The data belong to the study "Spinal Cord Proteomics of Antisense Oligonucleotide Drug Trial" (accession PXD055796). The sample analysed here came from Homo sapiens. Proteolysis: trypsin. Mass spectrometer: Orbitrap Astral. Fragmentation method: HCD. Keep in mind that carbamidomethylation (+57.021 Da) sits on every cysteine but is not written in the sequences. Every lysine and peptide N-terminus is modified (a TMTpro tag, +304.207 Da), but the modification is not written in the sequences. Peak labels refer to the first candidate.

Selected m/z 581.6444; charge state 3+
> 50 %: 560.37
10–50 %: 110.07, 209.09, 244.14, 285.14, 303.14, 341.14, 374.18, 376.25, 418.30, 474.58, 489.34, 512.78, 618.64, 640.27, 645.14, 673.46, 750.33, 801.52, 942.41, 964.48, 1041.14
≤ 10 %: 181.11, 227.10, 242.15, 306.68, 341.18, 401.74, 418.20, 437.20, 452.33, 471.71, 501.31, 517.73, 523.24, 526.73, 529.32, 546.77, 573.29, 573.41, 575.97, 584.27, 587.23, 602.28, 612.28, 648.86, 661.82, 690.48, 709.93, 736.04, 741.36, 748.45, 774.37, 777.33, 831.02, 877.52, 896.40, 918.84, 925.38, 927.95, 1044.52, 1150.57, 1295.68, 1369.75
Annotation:
- imm(H), 110.07
- PE-H2O internal, 209.09
- PE internal, 227.10
- LQ internal, 242.15
- y2-H2O, 285.14
- y2, 303.14
- PEN internal, 341.14
- y3, 374.18
- b1, 376.25
- PMAH internal, 437.20
- y8 2+, 471.71
- b2, 489.34
- y9-H2O 2+, 526.73
- b3, 560.37
- p-NH3 3+, 575.97
- y5, 602.28
- PENPMA internal, 640.27
- b4, 673.46
- b5, 801.52
- y8-NH3, 925.38
- y8, 942.41
- b10, 1369.75
Suggested sequence: AIALQPENPMAHF
Probability: 0.99
Other contenders: none
PTMs: only the fixed ones
Molecular formula: C73[13C]7H124N18[15N]2O21S
Calculated monoisotopic mass: 1741.9146 Da
Precursor error: -1.9 ppm
Intensity explained: 52%
Bonds covered: 8 of 12
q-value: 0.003
Taxon: Homo sapiens
Observed mass: 1741.911 Da
Specificity: one end was not made by the enzyme